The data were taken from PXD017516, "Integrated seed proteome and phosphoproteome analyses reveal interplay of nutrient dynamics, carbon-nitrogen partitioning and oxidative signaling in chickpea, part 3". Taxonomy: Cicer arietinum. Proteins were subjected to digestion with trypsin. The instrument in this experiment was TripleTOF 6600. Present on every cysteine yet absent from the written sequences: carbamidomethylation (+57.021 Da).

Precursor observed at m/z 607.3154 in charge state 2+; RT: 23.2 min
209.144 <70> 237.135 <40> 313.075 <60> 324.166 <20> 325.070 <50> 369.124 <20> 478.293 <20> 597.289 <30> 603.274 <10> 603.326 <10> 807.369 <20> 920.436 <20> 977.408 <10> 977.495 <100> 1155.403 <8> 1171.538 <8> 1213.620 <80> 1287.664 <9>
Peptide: HVSPAEDALFK (confidence 0.99)
Mods: none
Chemical formula: C55H84N14O17
Monoisotopic mass: 1212.6139 Da
Precursor mass error: +1.9 ppm
Intensity explained: 56%
Bond coverage: 5 of 10
Species: Cicer arietinum
Residues whose order the peaks leave open: H1-V2, P4-D7, F10-K11
Peak identities: 237.135: b2 | 324.166: b3 | 478.293: y4 | 597.289: internal PAEDAL | 807.369: b8 | 920.436: b9 | 977.495: y9 | 1213.620: parent